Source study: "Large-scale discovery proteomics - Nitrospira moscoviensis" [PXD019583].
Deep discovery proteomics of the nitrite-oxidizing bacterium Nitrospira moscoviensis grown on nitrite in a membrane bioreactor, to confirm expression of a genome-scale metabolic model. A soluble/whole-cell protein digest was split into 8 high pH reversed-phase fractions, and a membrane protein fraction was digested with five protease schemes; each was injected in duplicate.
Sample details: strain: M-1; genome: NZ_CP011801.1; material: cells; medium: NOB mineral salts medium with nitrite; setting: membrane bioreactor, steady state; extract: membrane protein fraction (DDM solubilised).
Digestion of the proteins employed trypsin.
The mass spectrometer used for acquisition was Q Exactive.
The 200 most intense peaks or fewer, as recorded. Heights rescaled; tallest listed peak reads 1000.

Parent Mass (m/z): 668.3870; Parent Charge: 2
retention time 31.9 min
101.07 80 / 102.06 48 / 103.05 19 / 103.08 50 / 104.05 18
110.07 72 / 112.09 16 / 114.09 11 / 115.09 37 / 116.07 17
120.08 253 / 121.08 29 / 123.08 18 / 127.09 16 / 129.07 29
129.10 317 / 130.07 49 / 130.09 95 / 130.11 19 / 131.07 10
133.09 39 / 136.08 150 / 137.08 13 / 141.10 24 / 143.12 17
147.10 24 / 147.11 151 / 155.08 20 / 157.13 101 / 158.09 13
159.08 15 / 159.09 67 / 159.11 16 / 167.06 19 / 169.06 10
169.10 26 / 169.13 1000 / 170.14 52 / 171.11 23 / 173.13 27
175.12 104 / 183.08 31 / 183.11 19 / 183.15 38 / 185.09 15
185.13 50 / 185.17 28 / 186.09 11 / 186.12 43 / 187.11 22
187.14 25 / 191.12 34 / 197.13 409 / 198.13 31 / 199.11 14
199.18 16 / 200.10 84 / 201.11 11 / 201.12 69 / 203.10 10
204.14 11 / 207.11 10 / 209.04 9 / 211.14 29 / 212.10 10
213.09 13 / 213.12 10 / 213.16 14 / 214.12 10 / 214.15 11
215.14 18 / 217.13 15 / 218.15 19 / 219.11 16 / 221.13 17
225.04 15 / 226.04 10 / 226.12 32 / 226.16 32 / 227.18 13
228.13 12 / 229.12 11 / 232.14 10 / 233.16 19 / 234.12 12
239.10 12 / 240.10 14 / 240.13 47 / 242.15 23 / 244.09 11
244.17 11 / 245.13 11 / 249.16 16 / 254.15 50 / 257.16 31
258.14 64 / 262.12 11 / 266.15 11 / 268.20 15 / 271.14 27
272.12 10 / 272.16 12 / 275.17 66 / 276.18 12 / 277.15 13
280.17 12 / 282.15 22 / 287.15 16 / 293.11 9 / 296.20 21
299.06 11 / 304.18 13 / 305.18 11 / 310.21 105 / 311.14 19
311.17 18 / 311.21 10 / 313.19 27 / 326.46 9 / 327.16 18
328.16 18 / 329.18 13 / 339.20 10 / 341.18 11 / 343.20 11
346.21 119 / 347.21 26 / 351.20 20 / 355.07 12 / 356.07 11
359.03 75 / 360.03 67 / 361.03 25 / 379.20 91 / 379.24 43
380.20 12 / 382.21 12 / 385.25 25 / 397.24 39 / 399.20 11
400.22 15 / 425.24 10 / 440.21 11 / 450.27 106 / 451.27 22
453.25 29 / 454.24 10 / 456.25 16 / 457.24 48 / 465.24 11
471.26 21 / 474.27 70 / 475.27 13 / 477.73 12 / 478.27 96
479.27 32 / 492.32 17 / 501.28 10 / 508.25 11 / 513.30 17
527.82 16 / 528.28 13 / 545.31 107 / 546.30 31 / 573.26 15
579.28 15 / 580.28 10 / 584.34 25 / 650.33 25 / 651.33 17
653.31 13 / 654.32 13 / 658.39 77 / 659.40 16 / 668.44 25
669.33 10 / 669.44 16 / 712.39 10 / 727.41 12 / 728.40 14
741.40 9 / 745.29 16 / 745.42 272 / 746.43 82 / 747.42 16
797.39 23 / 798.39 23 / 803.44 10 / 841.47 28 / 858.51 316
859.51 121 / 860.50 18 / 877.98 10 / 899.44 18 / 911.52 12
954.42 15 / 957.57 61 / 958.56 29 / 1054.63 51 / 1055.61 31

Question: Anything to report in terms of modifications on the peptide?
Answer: Yes, the peptide is modified: cyclisation to pyroglutamate on the N-terminus.

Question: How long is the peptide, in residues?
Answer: Number of residues: 13.

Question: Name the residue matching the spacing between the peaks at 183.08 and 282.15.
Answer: A difference of 99.07 is observed; it matches valine (V), residue mass 99.07.

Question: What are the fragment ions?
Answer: 147.11: y1+ +K, 275.17: y2+ +Q, 346.21: y3+ +A, 474.27: y4+ +Q, 545.31: y5+ +A, 658.39: y6+ +L, 745.42: y7+ +S, 858.51: y8+ +L, 957.57: y9+ +V, 1054.63: y10+ +P, 527.82: y10++, 183.08: b2+ +(-17.03)-QA, 282.15: b3+ +V, 379.20: b4+ +P, 478.27: b5+ +V, 129.10: y1-H2O+, 130.09: y1-NH3+, 257.16: y2-H2O+, 258.14: y2-NH3+, 329.18: y3-NH3+, 456.25: y4-H2O+, 457.24: y4-NH3+, 528.28: y5-NH3+, 727.41: y7-H2O+, 728.40: y7-NH3+, 841.47: y8-NH3+, 155.08: a2+, 254.15: a3+, 351.20: a4+, 450.27: a5+, 271.14: int AQA, 272.16: int SLA, 296.20: int VPV, 310.21: int PVL, 313.19: int LAQ, 328.16: int QAQ, 385.25: int LSLA, 397.24: int PVLS, 400.22: int SLAQ, 101.07: immonium Q, 130.11: y1-H2O+ 13C, 276.18: y2+ 13C, 311.21: int PVL 13C, 347.21: y3+ 13C, 380.20: b4+ 13C, 451.27: a5+ 13C, 475.27: y4+ 13C, 546.30: y5+ 13C, 659.40: y6+ 13C, 746.43: y7+ 13C, 859.51: y8+ 13C

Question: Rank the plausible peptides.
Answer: (-17.03)-QAVPVLSLAQAQK
Certainty: confident

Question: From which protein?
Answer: Ribosome hibernation promoting factor (NITMOv2_1239, A0A0K2GAN6), residues 125 to 137.

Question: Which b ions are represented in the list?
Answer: b2, b3, b4 and b5.